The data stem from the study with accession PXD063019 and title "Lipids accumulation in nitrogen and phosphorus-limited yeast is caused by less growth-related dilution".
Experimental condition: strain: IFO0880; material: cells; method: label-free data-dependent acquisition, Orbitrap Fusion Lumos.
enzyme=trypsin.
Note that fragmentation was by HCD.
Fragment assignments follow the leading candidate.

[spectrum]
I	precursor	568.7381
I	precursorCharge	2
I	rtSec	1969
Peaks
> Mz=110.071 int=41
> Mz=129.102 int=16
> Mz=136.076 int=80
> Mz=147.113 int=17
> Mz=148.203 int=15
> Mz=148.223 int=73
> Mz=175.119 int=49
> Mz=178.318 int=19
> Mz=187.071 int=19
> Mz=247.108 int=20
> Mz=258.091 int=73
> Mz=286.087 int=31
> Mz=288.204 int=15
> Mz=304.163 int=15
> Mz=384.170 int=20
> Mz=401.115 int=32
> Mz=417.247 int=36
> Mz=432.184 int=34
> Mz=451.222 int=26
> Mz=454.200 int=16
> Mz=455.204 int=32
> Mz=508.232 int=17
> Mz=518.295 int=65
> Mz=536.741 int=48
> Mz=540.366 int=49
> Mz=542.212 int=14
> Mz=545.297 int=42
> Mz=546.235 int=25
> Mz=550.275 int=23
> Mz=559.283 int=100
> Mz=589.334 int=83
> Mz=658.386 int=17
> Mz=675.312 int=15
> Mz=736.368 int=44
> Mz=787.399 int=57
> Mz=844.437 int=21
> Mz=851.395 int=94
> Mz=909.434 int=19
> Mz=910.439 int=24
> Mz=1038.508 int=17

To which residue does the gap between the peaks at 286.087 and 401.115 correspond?
The step is 115.028; aspartate (D) has residue mass 115.027 and matches it.

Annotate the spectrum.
{"y1": 175.119, "y2": 304.163, "y3": 417.247, "y4": 518.295, "y5": 589.334, "y6": 736.368, "y7": 851.395, "b2": 286.087, "b3": 401.115, "y7-CH4SO": 787.399, "a2": 258.091, "precursor-CH4SO++": 536.741}

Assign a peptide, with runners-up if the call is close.
GC[Nethylmaleimide]DM[Oxidation]ATLER, 99%

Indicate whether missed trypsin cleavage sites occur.
No, none.

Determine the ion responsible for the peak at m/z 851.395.
m/z 851.395 is identified as y7, representing the last 7 residues (DMATLER), charge 1+.

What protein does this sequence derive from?
2'-phosphotransferase (Rt10032_c03g1539, A0A511KB16, Rhodotorula toruloides), residues 79 to 87; number of other genes with the same peptide: 1.

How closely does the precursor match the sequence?
theoretical_mz=568.7392; error=-1.9 ppm.